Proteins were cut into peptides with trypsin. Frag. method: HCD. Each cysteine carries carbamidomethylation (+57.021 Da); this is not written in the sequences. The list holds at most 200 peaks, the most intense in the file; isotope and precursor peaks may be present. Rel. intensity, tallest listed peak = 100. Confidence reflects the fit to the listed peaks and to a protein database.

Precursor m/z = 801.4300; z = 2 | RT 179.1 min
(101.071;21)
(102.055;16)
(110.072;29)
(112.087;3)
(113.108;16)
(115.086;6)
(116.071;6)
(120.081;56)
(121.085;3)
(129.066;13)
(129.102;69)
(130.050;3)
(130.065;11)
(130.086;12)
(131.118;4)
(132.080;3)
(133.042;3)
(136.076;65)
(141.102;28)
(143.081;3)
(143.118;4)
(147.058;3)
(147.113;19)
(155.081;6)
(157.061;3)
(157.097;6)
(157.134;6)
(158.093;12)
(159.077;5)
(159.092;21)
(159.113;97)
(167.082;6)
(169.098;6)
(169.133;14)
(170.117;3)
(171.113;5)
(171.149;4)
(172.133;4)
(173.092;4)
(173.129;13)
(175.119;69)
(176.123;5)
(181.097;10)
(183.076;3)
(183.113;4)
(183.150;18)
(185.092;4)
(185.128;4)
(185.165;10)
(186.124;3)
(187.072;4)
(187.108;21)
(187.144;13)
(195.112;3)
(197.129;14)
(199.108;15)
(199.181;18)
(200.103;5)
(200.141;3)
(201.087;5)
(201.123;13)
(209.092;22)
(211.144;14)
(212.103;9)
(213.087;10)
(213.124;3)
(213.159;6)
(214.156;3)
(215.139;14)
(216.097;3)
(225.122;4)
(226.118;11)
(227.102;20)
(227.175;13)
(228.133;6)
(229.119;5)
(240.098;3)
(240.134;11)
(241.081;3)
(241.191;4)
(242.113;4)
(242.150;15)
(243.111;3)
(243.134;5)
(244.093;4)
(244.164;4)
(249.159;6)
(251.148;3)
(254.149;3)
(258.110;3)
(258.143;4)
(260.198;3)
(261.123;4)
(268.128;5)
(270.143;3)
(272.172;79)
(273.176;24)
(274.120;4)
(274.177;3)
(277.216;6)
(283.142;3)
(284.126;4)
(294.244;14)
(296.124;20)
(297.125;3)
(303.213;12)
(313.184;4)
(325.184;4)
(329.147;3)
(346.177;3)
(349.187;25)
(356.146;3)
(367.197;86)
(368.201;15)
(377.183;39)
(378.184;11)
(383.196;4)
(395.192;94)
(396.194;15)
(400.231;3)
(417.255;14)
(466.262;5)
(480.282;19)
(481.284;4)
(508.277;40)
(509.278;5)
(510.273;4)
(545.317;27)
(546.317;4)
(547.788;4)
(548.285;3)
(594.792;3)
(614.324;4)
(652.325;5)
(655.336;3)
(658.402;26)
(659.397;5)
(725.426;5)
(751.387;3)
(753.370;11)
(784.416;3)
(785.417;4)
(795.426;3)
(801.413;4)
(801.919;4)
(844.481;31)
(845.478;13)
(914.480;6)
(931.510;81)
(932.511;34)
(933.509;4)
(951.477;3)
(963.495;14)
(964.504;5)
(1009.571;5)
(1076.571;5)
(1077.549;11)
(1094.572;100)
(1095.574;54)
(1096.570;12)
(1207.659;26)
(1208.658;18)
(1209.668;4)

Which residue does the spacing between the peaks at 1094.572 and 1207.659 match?
With a residue mass of 113.084, leucine or isoleucine (L/I) matches the gap of 113.087.

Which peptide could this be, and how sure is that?
[Gln->pyro-Glu]-QPSVIYSWIQNKR (prob. 0.90)

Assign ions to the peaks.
{"175.119": "y(1)", "303.213": "y(2)", "417.255": "y(3)", "545.317": "y(4)", "658.402": "y(5)", "844.481": "y(6)", "931.510": "y(7)", "466.262": "y(7)(2+)", "1094.572": "y(8)", "547.788": "y(8)(2+)", "1207.659": "y(9)", "209.092": "b(2)", "296.124": "b(3)", "395.192": "b(4)", "508.277": "b(5)", "158.093": "y(1)-NH3", "400.231": "y(3)-NH3", "914.480": "y(7)-NH3", "1076.571": "y(8)-H2O", "1077.549": "y(8)-NH3", "377.183": "b(4)-H2O", "181.097": "a(2)", "268.128": "a(3)", "367.197": "a(4)", "480.282": "a(5)", "157.097": "int. PS-CO", "159.113": "int. SV-CO", "167.082": "int. PS-H2O", "169.098": "int. SV-H2O", "185.092": "int. PS", "185.165": "int. VI-CO", "187.108": "int. SV", "213.159": "int. VI", "214.156": "int. IQ-CO", "242.150": "int. IQ", "243.111": "int. QN", "274.120": "int. SW", "101.071": "immonium Q", "112.087": "immonium R-NH3", "136.076": "immonium Y", "159.092": "immonium W", "176.123": "y(1) M+1", "297.125": "b(3) M+1", "368.201": "a(4) M+1", "378.184": "b(4)-H2O M+1", "396.194": "b(4) M+1", "481.284": "a(5) M+1", "509.278": "b(5) M+1", "546.317": "y(4) M+1", "548.285": "y(8)(2+) M+1", "845.478": "y(6) M+1", "932.511": "y(7) M+1", "933.509": "y(7) M+2", "1095.574": "y(8) M+1", "1096.570": "y(8) M+2", "1208.658": "y(9) M+1", "1209.668": "y(9) M+2"}

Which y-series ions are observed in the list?
y1, y2, y3, y4, y5, y6, y7, y8 and y9.